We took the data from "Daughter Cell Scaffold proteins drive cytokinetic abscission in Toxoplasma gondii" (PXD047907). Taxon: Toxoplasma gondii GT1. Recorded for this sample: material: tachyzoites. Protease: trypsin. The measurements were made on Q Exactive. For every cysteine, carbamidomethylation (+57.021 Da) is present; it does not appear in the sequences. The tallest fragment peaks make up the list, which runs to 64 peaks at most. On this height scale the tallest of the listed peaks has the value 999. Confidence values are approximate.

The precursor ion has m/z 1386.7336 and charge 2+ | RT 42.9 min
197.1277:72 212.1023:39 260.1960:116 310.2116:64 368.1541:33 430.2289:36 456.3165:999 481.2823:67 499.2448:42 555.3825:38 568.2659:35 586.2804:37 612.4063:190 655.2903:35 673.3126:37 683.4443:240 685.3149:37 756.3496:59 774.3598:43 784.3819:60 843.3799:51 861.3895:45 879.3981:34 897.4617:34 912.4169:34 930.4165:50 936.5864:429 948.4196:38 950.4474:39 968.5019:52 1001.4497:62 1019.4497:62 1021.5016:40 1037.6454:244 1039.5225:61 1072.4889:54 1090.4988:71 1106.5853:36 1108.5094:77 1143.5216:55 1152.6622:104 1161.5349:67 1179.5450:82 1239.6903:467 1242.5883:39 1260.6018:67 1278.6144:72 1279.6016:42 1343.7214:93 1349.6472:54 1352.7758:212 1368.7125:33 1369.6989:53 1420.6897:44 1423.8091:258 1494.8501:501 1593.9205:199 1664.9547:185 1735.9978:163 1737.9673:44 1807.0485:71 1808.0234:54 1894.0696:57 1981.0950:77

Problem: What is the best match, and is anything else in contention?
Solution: ASALSSSSTSSAAAVAAISDTPGVAGVPVIK
Estimated probability: 0.99
Close rivals: nothing close

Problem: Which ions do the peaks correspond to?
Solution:
260.1960 → y2
456.3165 → y4
555.3825 → y5
612.4063 → y6
683.4443 → y7
936.5864 → y10
1152.6622 → y12
1239.6903 → y13
1352.7758 → y14
1423.8091 → y15
1494.8501 → y16
1593.9205 → y17
1664.9547 → y18
1735.9978 → y19
1894.0696 → y21
1981.0950 → y22
430.2289 → b5
879.3981 → b10
1108.5094 → b13
1179.5450 → b14
1278.6144 → b15
1349.6472 → b16
1420.6897 → b17
212.1023 → b3-H2O
499.2448 → b6-H2O
586.2804 → b7-H2O
673.3126 → b8-H2O
774.3598 → b9-H2O
861.3895 → b10-H2O
948.4196 → b11-H2O
1090.4988 → b13-H2O
1161.5349 → b14-H2O
1260.6018 → b15-H2O
197.1277 → internal VP
310.2116 → internal PVI

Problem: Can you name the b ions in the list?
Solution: b5, b10, b13, b14, b15, b16 and b17.

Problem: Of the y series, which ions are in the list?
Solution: y2, y4, y5, y6, y7, y10, y12, y13, y14, y15, y16, y17, y18, y19, y21 and y22.

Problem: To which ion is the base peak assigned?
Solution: The ion at m/z 456.3165 is y4, corresponding to the last 4 residues (PVIK), charge 1+.